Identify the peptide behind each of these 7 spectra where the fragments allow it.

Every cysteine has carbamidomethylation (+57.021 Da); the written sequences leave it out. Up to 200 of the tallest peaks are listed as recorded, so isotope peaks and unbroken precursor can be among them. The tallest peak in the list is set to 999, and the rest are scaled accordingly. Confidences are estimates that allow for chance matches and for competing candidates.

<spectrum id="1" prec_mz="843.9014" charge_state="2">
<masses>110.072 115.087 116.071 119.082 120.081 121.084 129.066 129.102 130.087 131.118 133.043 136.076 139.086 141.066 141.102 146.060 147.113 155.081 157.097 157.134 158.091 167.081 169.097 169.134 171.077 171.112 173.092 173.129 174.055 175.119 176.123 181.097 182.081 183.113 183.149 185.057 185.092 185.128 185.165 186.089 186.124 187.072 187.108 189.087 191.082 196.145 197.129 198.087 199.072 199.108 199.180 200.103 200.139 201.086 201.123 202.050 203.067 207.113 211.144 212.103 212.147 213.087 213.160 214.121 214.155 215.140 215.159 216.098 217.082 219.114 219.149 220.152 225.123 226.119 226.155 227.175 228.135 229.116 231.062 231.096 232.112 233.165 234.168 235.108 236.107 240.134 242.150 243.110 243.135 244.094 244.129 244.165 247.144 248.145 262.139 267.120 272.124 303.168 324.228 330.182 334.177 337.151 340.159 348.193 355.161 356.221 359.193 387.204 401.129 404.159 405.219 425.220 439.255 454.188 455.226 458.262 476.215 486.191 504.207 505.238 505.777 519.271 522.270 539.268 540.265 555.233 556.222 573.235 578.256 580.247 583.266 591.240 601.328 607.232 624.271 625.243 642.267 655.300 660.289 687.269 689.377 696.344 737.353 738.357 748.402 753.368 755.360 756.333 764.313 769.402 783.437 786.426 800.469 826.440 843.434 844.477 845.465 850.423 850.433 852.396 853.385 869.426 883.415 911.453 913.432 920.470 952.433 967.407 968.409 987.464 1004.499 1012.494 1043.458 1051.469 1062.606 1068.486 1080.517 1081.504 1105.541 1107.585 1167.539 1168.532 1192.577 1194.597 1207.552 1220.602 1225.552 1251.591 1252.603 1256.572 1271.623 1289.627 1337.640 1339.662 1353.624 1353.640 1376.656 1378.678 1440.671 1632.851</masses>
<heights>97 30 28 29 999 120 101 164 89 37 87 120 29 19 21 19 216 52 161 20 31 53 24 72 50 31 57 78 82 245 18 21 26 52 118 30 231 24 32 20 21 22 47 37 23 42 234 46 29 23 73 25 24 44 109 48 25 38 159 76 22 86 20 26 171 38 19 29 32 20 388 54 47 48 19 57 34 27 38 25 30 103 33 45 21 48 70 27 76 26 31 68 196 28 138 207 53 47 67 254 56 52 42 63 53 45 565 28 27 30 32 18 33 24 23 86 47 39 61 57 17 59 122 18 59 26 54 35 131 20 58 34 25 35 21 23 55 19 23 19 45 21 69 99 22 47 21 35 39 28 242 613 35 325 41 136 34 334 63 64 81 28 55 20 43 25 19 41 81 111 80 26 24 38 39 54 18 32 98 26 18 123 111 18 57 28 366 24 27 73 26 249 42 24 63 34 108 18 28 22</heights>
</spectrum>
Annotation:
ion	m/z
y1	175.119
y4	583.266
y5	696.344
y6	753.368
y7	850.423
y8	1068.486
y10	1256.572
y11	1353.624
b2	247.144
b3	334.177
y1-NH3	158.091
y4-CH4SO	519.271
y6-CH4SO	689.377
y7-CH4SO	786.426
y8-CH4SO	1004.499
y8-NH3	1051.469
y9-CH4SO	1105.541
y10-CH4SO	1192.577
y11-CH4SO	1289.627
y12-CH4SO	1376.656
a2	219.149
internal SPS	272.124
internal PSTW(+31.99)	504.207
imm. F	120.081
imm. F M+1	121.084
y1 M+1	176.123
a2 M+1	220.152
b2 M+1	248.145
Candidate peptides:
#1 FVSPSTW(+31.99)PGINFM(+15.99)R (75%)
#2 other (25%)

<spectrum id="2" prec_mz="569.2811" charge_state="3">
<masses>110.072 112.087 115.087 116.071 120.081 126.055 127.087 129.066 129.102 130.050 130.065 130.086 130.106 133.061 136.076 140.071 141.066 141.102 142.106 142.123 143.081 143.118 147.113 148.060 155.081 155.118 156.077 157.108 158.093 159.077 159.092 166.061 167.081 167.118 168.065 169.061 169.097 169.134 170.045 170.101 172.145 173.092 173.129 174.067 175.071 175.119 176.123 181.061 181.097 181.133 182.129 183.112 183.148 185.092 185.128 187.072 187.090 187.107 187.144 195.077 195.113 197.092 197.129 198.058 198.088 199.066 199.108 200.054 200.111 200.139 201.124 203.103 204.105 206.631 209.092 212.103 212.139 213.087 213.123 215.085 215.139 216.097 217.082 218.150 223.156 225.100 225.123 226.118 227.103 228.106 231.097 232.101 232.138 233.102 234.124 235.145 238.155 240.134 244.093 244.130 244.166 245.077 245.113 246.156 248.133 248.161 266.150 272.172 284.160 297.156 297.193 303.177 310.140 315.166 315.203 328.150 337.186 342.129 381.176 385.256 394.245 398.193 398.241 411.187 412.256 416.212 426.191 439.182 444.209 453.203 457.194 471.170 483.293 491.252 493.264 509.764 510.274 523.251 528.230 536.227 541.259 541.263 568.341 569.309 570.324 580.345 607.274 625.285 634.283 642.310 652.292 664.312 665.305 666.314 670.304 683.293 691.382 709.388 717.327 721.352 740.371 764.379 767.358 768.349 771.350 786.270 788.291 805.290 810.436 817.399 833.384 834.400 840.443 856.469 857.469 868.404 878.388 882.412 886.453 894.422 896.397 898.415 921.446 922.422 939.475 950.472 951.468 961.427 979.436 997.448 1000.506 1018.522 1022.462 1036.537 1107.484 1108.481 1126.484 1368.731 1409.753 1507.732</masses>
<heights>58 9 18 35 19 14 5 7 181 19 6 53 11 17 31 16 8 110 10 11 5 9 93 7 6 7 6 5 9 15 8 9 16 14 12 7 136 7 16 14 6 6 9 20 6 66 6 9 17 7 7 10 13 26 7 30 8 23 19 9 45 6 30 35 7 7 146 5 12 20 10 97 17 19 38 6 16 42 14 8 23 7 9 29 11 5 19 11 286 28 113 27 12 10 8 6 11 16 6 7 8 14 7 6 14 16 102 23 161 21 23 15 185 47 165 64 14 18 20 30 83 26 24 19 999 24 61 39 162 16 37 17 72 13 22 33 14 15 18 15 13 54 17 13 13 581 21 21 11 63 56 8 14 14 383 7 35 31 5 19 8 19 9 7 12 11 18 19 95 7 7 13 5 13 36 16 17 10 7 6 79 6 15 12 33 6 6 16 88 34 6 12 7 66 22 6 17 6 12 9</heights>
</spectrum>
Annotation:
ion	m/z
y1	147.113
y2	218.150
y3	315.203
y4	412.256
y4++	206.631
y5	483.293
y6	580.345
y7	709.388
y8	810.436
y9	939.475
y10	1036.537
b2	200.139
b3	315.166
b4	444.209
b5	541.263
b6	670.304
b7	767.358
b8	896.397
b9	997.448
b10	1126.484
y1-H2O	129.102
y1-NH3	130.086
y2-NH3	201.124
y3-H2O	297.193
y4-H2O	394.245
y7-H2O	691.382
y10-H2O	1018.522
y10-H2O++	509.764
b2-H2O	182.129
b2-NH3	183.112
b3-H2O	297.156
b5-H2O	523.251
b6-H2O	652.292
b8-H2O	878.388
b9-H2O	979.436
a2	172.145
a4	416.212
a6	642.310
a8	868.404
internal PA-CO	141.102
internal AD-CO	159.077
internal PP-CO	167.118
internal PA	169.097
internal AD	187.072
internal PP	195.113
internal EP-CO	199.108
internal ET-CO	203.103
internal EP-H2O	209.092
internal ET-H2O	213.087
internal DE-CO	217.082
internal EP	227.103
internal ET	231.097
internal DE	245.077
internal PAP	266.150
internal PET-H2O	310.140
internal PET	328.150
internal APPA	337.186
internal DEP	342.129
internal EPET	457.194
internal DEPE	471.170
internal PETEPA	625.285
internal PEPETE	683.293
internal PA-CO M+1	142.106
internal PA M+1	170.101
internal EP-CO M+1	200.111
internal ET-CO M+1	204.105
internal EP M+1	228.106
internal ET M+1	232.101
internal ET M+2	233.102
Candidate peptides:
#1 KADEPEPETEPAPPAK (99%)
Chemical formula: C74H116N18O28

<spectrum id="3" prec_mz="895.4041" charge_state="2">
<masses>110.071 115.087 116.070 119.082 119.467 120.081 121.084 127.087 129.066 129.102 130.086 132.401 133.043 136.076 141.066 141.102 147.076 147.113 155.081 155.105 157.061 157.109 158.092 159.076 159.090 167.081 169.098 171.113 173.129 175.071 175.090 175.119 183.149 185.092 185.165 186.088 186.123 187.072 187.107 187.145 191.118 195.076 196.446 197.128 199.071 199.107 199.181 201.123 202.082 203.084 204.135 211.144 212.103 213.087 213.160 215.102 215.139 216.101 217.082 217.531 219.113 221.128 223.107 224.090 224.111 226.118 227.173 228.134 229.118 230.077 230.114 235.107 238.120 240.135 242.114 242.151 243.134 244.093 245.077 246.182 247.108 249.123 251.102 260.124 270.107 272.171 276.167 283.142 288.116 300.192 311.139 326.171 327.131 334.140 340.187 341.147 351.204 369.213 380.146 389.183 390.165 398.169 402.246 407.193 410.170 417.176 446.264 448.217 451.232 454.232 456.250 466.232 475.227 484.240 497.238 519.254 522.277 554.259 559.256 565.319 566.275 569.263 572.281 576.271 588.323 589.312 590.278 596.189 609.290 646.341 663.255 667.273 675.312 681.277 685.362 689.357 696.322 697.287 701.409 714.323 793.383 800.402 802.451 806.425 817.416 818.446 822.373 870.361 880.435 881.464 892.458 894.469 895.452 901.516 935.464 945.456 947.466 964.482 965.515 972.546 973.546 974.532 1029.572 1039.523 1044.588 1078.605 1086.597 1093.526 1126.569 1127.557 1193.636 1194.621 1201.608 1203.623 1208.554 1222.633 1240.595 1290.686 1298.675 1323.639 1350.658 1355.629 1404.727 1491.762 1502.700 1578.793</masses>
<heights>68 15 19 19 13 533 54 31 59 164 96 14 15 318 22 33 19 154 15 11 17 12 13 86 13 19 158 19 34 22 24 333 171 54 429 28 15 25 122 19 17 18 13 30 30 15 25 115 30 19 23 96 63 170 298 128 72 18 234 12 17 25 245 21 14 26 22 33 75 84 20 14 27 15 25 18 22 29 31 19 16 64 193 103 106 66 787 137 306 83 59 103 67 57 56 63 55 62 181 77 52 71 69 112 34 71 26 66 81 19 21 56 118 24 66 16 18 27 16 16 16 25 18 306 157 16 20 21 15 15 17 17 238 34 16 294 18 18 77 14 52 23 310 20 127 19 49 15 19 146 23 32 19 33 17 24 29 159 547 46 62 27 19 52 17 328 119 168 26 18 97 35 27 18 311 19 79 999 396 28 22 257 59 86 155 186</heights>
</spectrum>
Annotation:
ion	m/z
y1	175.119
y2	276.167
y4	448.217
y5	519.254
y6	576.271
y7	689.357
y8	817.416
y9	964.482
y10	1093.526
y11	1208.554
y12	1355.629
y13	1502.700
b2	217.082
b3	288.116
b6	697.287
y1-H2O	157.109
y1-NH3	158.092
y9-NH3	947.466
b2-H2O	199.071
b3-H2O	270.107
b4-H2O	417.176
a3	260.124
internal GAG	186.088
internal IGA	242.151
internal AGD	244.093
internal N(+0.98)AF	334.140
internal FFD	410.170
imm. F	120.081
imm. F M+1	121.084
Candidate peptides:
#1 TN(+0.98)AFFDEFQIGAGDTR (98%)
Chemical formula: C79H112N20O28

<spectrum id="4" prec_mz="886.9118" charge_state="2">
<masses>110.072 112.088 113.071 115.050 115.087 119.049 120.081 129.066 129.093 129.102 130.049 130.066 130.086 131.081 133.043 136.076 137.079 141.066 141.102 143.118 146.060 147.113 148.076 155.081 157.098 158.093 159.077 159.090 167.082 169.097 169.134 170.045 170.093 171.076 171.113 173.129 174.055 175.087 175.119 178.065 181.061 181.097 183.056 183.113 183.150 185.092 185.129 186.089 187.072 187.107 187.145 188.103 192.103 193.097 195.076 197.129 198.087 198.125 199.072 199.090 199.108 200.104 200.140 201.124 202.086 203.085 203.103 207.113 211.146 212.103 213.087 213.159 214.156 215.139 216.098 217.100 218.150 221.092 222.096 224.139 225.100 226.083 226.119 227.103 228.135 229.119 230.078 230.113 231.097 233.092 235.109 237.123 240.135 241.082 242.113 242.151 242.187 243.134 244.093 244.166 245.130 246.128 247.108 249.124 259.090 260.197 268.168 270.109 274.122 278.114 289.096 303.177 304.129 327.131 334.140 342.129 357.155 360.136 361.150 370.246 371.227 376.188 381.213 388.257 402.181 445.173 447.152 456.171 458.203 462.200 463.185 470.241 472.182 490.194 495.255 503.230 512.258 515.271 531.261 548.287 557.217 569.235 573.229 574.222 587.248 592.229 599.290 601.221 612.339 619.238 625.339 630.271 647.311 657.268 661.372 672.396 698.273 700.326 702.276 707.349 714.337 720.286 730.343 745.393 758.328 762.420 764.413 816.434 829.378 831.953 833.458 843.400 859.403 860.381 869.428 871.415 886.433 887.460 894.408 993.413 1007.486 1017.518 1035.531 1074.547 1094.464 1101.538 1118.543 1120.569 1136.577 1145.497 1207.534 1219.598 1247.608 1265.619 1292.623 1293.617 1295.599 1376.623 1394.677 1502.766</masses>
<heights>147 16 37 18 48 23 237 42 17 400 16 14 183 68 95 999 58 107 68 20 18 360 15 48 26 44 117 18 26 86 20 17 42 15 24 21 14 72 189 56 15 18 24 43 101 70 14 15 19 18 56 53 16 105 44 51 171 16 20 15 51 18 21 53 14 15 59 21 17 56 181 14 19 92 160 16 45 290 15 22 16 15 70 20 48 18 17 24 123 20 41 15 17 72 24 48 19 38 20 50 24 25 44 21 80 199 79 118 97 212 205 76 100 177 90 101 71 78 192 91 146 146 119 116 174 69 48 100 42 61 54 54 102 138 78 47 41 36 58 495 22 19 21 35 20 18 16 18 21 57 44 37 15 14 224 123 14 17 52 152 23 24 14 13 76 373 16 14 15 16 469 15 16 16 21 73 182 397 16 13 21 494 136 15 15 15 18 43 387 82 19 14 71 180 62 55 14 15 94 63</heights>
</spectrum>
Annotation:
ion	m/z
y1	147.113
y2	260.197
y3	388.257
y4	548.287
y5	661.372
y6	762.420
y7	833.458
y8	1035.531
y9	1136.577
y10	1265.619
y11	1394.677
b2	221.092
b3	278.114
y1-H2O	129.102
y1-NH3	130.086
y2-H2O	242.187
y3-H2O	370.246
y3-NH3	371.227
y4-NH3	531.261
y6-NH3	745.393
y7-NH3	816.434
y8-H2O	1017.518
y10-H2O	1247.608
b2-H2O	203.085
b4-H2O	361.150
b5-H2O	490.194
b6-H2O	619.238
b7-H2O	720.286
b11-H2O	1207.534
a2	193.097
internal GG	115.050
internal GT-CO	131.081
internal GT-H2O	141.066
internal GT	159.077
internal TL-CO	187.145
internal TL-H2O	197.129
internal GGT-H2O	198.087
internal TE-CO	203.103
internal TE-H2O	213.087
internal QL-CO	214.156
internal TL	215.139
internal GGT	216.098
internal TE	231.097
internal QL	242.151
internal LC-CO	246.128
internal LC	274.122
internal CQ	289.096
internal TW(+15.99)	304.129
internal LCQ	402.181
internal TLCQ	503.230
imm. C(cam)	133.043
imm. Y	136.076
imm. W	159.090
imm. Y M+1	137.079
internal GGT-H2O M+1	199.090
internal GGT M+1	217.100
b2 M+1	222.096
Candidate peptides:
#1 YGGTEETW(+15.99)ATLCQLK (90%)
Chemical formula: C77H117N19O27S

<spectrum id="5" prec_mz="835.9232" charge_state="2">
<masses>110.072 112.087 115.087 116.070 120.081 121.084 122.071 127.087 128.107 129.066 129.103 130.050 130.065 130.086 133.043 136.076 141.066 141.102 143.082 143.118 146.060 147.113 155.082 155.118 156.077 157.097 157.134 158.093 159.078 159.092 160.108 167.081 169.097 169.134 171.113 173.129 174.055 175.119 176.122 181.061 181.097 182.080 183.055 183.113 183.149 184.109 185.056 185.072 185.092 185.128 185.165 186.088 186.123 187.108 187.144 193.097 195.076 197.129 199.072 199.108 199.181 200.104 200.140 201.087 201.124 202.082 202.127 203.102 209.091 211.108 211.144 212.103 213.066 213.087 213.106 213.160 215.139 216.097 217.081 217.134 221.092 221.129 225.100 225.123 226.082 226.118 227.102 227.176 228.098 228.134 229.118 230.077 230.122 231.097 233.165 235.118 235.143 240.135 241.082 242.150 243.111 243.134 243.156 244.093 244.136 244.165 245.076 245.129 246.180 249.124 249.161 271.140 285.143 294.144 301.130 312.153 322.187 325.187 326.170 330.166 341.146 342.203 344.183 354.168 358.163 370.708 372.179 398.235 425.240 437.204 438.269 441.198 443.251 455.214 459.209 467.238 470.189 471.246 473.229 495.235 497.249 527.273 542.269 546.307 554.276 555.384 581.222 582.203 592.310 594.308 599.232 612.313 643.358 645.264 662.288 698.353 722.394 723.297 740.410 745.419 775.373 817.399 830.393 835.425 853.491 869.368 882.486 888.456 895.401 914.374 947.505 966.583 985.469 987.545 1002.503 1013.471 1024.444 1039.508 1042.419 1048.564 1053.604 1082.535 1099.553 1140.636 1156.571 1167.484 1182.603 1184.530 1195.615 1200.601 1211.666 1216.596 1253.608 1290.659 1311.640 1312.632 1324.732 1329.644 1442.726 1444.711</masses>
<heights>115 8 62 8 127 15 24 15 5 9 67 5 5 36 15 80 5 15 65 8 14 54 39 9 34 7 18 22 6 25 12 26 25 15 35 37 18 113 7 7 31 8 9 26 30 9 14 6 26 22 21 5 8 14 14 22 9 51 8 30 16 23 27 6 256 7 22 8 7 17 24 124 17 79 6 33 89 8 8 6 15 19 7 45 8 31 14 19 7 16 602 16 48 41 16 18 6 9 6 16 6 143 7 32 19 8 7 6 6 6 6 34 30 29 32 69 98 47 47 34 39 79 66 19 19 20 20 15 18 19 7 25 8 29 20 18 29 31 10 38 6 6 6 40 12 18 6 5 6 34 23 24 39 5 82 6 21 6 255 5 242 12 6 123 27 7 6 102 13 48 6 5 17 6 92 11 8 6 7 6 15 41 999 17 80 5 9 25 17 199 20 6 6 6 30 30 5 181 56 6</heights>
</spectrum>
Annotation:
ion	m/z
y1	175.119
y2	322.187
y6	662.288
y7	775.373
y8	888.456
y9	1002.503
y10	1099.553
y11	1200.601
y12	1329.644
y13	1442.726
b2	229.118
b3	342.203
b4	471.246
y1-NH3	158.093
y6-NH3	645.264
y9-NH3	985.469
y10-NH3	1082.535
y12-H2O	1311.640
b2-H2O	211.108
a2	201.124
a4	443.251
internal TP-CO	171.113
internal TP-H2O	181.097
internal PN-CO	184.109
internal TP	199.108
internal IL-CO	199.181
internal NI-CO	200.140
internal ET-CO	203.102
internal PN	212.103
internal ET-H2O	213.087
internal EI-CO	215.139
internal EI-H2O	225.123
internal GGE-H2O	226.082
internal IL	227.176
internal NI	228.134
internal ET	231.097
internal EI	243.134
internal GGE	244.093
internal PNI	325.187
internal IET-H2O	326.170
internal IET	344.183
internal EIE-H2O	354.168
internal EIE	372.179
internal PNIL	438.269
internal PNILN(-17.03)G	592.310
imm. R-NH3	112.087
imm. F	120.081
imm. F M+1	121.084
y1 M+1	176.122
a2 M+1	202.127
internal PN M+1	213.106
b2 M+1	230.122
internal EI M+1	244.136
Candidate peptides:
#1 VEIETPNILN(-17.03)GGEFR (70%)
#2 other (30%)

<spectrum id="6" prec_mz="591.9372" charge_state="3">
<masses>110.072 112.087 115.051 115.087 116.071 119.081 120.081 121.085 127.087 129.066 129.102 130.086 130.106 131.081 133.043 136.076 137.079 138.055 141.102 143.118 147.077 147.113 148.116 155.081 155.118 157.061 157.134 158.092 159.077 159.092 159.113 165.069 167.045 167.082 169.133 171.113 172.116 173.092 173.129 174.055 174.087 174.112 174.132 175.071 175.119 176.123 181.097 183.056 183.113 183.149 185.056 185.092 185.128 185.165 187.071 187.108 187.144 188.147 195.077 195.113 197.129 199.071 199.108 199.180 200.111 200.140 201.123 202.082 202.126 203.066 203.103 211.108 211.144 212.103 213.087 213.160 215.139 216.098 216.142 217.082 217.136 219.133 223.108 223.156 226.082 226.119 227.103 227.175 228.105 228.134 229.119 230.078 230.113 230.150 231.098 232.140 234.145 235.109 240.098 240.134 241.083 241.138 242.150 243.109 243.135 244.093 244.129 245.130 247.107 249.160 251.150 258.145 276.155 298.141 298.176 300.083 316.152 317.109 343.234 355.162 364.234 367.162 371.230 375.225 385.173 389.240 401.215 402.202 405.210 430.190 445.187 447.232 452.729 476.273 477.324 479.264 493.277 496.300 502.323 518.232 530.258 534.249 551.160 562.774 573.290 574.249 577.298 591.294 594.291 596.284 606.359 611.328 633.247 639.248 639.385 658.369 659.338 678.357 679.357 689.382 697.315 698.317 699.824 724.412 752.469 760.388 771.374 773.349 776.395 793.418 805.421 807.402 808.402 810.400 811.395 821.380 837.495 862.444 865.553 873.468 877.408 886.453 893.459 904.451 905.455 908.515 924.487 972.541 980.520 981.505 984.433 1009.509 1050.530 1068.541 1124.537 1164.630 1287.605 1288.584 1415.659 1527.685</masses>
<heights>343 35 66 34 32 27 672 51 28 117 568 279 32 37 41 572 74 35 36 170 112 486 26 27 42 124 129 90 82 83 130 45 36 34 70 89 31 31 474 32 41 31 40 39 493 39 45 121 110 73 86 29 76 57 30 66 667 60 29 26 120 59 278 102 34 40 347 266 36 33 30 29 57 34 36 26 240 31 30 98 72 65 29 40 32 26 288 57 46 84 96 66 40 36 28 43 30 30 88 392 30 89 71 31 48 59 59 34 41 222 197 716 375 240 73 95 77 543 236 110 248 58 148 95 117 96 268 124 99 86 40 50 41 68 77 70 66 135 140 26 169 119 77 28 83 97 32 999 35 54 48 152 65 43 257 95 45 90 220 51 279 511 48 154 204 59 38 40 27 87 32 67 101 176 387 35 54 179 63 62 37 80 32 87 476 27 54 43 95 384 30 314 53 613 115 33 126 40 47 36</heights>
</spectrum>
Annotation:
ion	m/z
y1	175.119
y3	401.215
y4	530.258
y6	805.421
y7	862.444
y8	1009.509
y9	1124.537
y9++	562.774
y10	1287.605
y11	1415.659
y13++	821.380
y1-NH3	158.092
y11-NH3++	699.824
y12-NH3	1527.685
imm. R-NH3	112.087
imm. F	120.081
imm. Y	136.076
imm. F M+1	121.085
imm. Y M+1	137.079
y1 M+1	176.123
Candidate peptides:
#1 MPEQYDFGFKEPER selected as M+1 (95%)
Chemical formula: C80H113N19O25S

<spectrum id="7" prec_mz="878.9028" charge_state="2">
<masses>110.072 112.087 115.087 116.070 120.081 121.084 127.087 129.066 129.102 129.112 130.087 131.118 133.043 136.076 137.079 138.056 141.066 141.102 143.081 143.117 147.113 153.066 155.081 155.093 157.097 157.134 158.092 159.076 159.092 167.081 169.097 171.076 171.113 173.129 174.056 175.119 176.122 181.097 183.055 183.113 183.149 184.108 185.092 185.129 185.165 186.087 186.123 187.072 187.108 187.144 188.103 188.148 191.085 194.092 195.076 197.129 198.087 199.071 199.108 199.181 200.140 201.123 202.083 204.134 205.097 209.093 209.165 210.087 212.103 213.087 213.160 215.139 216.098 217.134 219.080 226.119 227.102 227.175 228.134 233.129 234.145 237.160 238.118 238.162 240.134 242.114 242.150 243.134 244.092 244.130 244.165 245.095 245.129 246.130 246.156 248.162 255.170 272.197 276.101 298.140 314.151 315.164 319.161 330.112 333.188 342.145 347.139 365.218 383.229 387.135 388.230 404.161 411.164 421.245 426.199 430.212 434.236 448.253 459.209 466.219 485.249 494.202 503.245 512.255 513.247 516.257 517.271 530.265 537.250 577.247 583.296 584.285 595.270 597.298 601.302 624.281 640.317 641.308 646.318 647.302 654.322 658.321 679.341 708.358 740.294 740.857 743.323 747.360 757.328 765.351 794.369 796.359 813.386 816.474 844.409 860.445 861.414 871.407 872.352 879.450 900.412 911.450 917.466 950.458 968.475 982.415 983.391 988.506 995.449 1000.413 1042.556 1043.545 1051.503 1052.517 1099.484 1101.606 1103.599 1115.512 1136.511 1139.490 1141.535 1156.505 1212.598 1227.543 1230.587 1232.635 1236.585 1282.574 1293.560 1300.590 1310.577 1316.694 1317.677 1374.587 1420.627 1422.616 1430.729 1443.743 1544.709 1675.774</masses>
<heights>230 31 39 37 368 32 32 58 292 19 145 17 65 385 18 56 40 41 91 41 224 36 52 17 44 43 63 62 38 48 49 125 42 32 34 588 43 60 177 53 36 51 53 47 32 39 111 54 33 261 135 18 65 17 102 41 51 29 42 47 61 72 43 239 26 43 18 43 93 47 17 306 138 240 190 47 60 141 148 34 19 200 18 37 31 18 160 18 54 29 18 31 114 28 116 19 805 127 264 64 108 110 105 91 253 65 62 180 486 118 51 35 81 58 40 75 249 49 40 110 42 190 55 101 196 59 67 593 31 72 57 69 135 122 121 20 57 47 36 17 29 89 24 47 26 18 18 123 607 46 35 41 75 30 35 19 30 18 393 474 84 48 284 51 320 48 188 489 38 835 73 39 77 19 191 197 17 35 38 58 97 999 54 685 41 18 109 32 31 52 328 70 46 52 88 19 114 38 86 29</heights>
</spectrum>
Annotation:
ion	m/z
y1	175.119
y2	246.156
y3	333.188
y4	434.236
y5	597.298
y6	757.328
y7	872.352
y8	1000.413
y9	1099.484
y10	1156.505
y11	1227.543
y12	1374.587
b2	255.170
b3	383.229
b4	530.265
b5	601.302
b6	658.321
y1-NH3	158.092
y8-NH3	983.391
y12-CH4SO	1310.577
b2-H2O	237.160
b3-H2O	365.218
b4-H2O	512.255
b5-H2O	583.296
b6-H2O	640.317
a2	227.175
internal AG	129.066
internal GV-CO	129.102
internal SA-H2O	141.066
internal GV	157.097
internal SA	159.076
internal M(+15.99)A-CO	191.085
internal VQ-CO	200.140
internal QD-CO	216.098
internal M(+15.99)A	219.080
internal VQ	228.134
internal LQ	242.150
internal QD	244.092
internal QM(+15.99)	276.101
internal QM(+15.99)A	347.139
internal QM(+15.99)AG	404.161
imm. R-NH3	112.087
imm. R	129.112
imm. C(cam)	133.043
imm. Y	136.076
imm. Y M+1	137.079
y1 M+1	176.122
b2-H2O M+1	238.162
Candidate peptides:
#1 (+27.99)-LLQM(+15.99)AGVQDCYTSAR (70%)
#2 other (30%)

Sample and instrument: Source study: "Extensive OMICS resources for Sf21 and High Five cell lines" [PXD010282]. The study's record names Spodoptera frugiperda and Trichoplusia ni. Proteins were proteolysed with trypsin. These are deconvoluted peaks, so an ion of higher charge, the precursor included, can appear at its 1+ m/z.